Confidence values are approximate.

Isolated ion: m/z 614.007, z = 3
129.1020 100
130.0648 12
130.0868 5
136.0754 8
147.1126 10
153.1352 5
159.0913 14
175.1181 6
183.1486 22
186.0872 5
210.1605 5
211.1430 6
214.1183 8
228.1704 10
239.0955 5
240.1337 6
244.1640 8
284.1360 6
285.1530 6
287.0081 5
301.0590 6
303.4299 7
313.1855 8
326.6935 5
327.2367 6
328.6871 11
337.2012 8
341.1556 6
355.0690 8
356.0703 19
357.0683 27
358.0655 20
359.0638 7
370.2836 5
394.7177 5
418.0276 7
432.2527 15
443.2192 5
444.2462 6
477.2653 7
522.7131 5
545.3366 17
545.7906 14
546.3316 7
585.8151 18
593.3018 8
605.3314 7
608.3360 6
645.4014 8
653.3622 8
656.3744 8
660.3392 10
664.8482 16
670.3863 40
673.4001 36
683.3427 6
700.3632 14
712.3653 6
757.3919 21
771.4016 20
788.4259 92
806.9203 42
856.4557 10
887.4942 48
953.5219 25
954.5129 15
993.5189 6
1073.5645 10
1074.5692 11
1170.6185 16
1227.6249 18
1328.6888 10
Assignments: 147.1126 is y1 +K, 432.2527 is y3 +RE, 545.3366 is y4 +L, 673.4001 is y5 +Q, 337.2012 is y5++, 788.4259 is y6 +D, 394.7177 is y6++, 887.4942 is y7 +V, 444.2462 is y7++, 1073.5645 is y8 +W, 1170.6185 is y9 +P, 585.8151 is y9++, 1227.6249 is y10 +G, 1328.6888 is y11 +T, 664.8482 is y11++, 700.3632 is y12++ +A, 757.3919 is y13++ +N, 806.9203 is y14++ +V, 856.4557 is y15++ +V, 228.1704 is b2 +KV, 327.2367 is b3 +V, 670.3863 is b7, 953.5219 is b9 +PW, 477.2653 is b9++, 129.1020 is y1-H2O, 130.0868 is y1-NH3, 656.3744 is y5-NH3, 328.6871 is y5-NH3++, 771.4016 is y6-NH3, 605.3314 is y10-H2O++, 210.1605 is b2-H2O, 211.1430 is b2-NH3, 653.3622 is b7-NH3, 326.6935 is b7-H2O++, 608.3360 is p-NH3+++, 186.0872 is internal-NA, 214.1183 is internal-VN, 284.1360 is internal-PW, 285.1530 is internal-VNA, 313.1855 is internal-VVN, 159.0913 is immonium W, 1074.5692 is y8 isotope
Peptide candidates:
1. KVVNATGPWVDQLREK [almost certain]
Elemental formula: C82H134N24O24 | Monoisotopic mass: 1839.0003 Da | Bonds covered: 14 of 15 | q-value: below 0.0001 | Protein: Glycerol-3-phosphate dehydrogenase (BATR1942_02250, A0ABM5LUL1) | Residues: 226-241 | Neutral mass: 1838.999 Da | Stretches of unproven order: R14-E15

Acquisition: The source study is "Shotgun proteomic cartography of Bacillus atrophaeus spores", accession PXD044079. The sample was obtained from Bacillus atrophaeus ATCC 9372. Shotgun proteomics was used to catalogue the proteome of Bacillus atrophaeus spores, a biological indicator used to test decontamination procedures. Four spore protein samples were analysed. Sample conditions: strain: ATCC 9372; material: spores; extract: SDS-PAGE single band, trypsin digest. Proteolysis: trypsin. Analysis was carried out on Q Exactive HF.